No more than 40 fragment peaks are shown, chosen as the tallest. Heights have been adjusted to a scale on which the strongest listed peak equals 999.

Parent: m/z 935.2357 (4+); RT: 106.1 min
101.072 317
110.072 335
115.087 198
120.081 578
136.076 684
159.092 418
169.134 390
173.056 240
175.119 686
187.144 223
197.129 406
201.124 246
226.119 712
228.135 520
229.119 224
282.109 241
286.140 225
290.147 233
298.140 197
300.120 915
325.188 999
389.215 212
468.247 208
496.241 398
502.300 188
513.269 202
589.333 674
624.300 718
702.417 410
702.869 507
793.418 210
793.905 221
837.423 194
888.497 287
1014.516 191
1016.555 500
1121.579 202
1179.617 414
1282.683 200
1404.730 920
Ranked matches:
  GGLYVLGHVTLGDLDSLPSDPVQPQYGAWLSLVDR (confidence 0.90)
Modified residues: none; Elemental formula: C170H261N43O52; Theoretical neutral mass: 3736.9101 Da; Precursor mass error: +1.0 ppm; Intensity explained: 85%; Bond coverage: 13 of 34; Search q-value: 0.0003; Protein's organism: Homo sapiens; Observed mass: 3736.914 Da; Order not fixed by the main ion series: G1-L3, Y4-D13, L14-L17, P18-Q23, P24-Q25, G27-A28
Peak assignments:
y(1)	175.12
y(2)	290.15
y(3)	389.22
y(4)	502.30
y(5)	589.33
y(6)	702.42
y(7)	888.50
y(9)	1016.56
y(10)	1179.62
y(12)	1404.73
y(12)^2+	702.87
y(18)^2+	1014.52
b(3)	228.14
b(13)	1282.68
internal PV-CO	169.13
internal GD	173.06
internal PV	197.13
internal VT	201.12
internal QP	226.12
internal DL	229.12
internal PSD-H2O	282.11
internal LGD	286.14
internal PSD	300.12
internal PVQ	325.19
internal PSDPV	496.24
internal PSDPVQ	624.30
imm. Q	101.07
imm. H	110.07
imm. Y	136.08
imm. W	159.09

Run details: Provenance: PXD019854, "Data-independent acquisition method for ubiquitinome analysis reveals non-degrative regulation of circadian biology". Derived from Homo sapiens. Proteins were subjected to digestion with trypsin. Peptides were fragmented with HCD and the spectra were recorded on Q Exactive.